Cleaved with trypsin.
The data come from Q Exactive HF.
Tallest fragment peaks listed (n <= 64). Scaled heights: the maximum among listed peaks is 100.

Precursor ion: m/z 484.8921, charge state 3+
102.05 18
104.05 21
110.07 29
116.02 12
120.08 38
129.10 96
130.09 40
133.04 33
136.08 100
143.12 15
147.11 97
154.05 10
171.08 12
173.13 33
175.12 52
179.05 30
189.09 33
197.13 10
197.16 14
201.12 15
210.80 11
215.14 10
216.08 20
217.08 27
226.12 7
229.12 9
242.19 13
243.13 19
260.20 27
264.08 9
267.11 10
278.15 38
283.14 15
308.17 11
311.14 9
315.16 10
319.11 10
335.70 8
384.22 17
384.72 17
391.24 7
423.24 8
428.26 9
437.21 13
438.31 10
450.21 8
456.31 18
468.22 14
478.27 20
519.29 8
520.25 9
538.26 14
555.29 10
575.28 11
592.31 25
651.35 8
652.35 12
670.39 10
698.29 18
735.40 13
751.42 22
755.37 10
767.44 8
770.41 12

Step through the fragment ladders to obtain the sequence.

The neutral mass of the precursor (m/z 484.8921, 3+) is 1451.654 Da.

From a start of water plus a proton (19.018), the y ions read from the C-terminal end:
y1 147.11: +128.09 = K
y2 278.15: +131.04 = M
y3 391.24: +113.09 = L/I
y4 478.27: +87.03 = S
y5 592.31: +114.04 = N
y6 755.37: +163.06 = Y
The gap from the last y ion to the whole peptide (MH+) is 697.29, which corresponds to residues left unassigned

b ladder from the N-terminus, baseline proton = 1.007:
b? 308.17: +307.16 = residues left unassigned
b? 437.21: +129.04 = E
b? 538.26: +101.05 = T
b? 698.29: +160.03 = C(+57.02)

Sequence with mass gaps: [gap 307.16]ETC[Carbamidomethyl]YNSLMK. Mass does not tell L from I, so L stands for either.

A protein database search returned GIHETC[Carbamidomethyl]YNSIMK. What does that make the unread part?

- GIH: calculated 307.164, observed 307.16
The peptide's calculated mass is 1451.654 Da.

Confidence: 0.99
Fragment annotation:
mz,ion
102.05,imm E
104.05,imm M
110.07,imm H
129.10,y(1)-H2O
130.09,y(1)-NH3
133.04,imm C(cam)
136.08,imm Y
143.12,a(2)
147.11,y(1)
278.15,y(2)
308.17,b(3)
315.16,int. NSI
391.24,y(3)
437.21,b(4)
478.27,y(4)
520.25,b(5)-H2O
538.26,b(5)
575.28,y(5)-NH3
592.31,y(5)
698.29,b(6)
755.37,y(6)